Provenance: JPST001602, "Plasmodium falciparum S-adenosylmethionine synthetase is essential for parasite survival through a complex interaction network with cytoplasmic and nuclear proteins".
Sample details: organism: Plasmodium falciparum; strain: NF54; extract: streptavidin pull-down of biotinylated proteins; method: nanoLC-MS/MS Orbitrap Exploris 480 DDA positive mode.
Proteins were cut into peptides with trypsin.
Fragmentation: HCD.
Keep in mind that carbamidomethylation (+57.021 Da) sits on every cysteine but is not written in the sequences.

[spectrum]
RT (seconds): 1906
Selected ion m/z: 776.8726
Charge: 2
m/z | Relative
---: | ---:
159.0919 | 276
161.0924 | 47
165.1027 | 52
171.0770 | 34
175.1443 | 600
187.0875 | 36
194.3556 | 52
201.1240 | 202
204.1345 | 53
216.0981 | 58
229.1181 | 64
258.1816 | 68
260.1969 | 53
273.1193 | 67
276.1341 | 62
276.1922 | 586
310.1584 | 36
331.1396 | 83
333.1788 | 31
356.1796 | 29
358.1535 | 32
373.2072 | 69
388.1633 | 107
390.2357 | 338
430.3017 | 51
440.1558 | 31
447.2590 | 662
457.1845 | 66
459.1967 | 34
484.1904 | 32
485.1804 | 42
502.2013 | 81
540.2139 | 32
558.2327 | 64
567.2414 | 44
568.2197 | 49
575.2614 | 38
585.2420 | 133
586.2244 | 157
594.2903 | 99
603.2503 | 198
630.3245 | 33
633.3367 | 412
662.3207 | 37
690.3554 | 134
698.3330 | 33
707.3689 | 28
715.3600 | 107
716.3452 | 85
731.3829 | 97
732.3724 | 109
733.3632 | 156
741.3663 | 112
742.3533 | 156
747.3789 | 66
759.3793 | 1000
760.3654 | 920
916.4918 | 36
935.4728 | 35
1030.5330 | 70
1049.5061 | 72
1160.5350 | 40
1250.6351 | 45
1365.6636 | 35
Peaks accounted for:
201.1240	a2
204.1345	y2
229.1181	b2
333.1788	y3
594.2903	y5
690.3554	y6-17
707.3689	y6
935.4728	y8
1049.5061	y9
1160.5350	y10-17
Top candidate: DIFQNNNIFNEGK
Reliability: 90%
Monoisotopic mass: 1551.7318 Da
Error: -0.7 ppm
Precursor neutral mass: 1551.731 Da
Residues the ladder does not order: D1-I2, F3-Q4, F9-N10, G12-K13